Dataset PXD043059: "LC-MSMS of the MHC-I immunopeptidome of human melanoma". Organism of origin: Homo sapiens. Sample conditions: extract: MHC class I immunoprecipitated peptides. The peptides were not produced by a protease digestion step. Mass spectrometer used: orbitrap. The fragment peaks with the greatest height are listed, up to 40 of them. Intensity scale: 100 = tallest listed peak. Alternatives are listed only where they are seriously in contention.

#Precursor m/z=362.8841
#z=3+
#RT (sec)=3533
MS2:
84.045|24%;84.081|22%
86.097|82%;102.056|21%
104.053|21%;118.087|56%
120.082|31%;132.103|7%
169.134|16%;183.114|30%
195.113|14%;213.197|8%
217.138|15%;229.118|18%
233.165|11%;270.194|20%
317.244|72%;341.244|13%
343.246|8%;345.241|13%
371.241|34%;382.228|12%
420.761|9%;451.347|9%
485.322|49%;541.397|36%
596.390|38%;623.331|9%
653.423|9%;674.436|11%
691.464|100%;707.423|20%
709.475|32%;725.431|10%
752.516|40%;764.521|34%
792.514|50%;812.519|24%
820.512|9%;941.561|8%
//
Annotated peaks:
118.09	y1
270.19	b2
371.24	b3
596.39	b5
709.48	b6
420.76	b7(2+)
229.12	y2-18
691.46	b6-18
343.25	a3
84.05	imm E-18
84.08	imm K-17
86.10	imm L/I
102.06	imm E
104.05	imm M
Candidates, best first:
1. RLTPKLMEV [99%]
Chemical formula: C48H87N13O13S
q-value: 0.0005
Taxon: Homo sapiens
Neutral mass: 1085.630 Da
Residues the ladder does not order: R1-L2, P4-K5